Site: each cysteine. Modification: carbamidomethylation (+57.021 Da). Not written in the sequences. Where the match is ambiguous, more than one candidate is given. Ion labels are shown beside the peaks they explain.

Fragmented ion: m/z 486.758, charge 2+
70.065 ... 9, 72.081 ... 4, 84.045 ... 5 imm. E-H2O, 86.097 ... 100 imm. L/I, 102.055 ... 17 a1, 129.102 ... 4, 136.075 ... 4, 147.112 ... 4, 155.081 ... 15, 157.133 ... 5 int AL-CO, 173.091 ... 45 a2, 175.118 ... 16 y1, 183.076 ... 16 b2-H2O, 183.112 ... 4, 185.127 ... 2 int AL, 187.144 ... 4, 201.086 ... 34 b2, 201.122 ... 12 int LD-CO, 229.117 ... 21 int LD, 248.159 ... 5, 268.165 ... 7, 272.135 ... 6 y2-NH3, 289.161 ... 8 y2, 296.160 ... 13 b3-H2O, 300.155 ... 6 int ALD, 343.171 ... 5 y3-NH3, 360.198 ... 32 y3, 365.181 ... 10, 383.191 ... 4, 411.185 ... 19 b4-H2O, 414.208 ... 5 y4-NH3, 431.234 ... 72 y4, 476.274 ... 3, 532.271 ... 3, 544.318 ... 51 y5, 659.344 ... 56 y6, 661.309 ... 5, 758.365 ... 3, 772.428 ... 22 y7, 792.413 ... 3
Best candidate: EALDLAANR (prob. 0.99)
Modifications: none; Molecular formula: C40H69N13O15; Share of listed intensity explained: 86%; Protein match: Uncharacterized protein (110675609, A0A6I8U0E2); Neutral mass: 971.501 Da; Residues whose order the peaks leave open: E1-A2

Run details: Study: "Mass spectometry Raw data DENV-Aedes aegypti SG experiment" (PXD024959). Species listed for the study: Aedes aegypti and Dengue virus. Proteolysis was carried out with trypsin.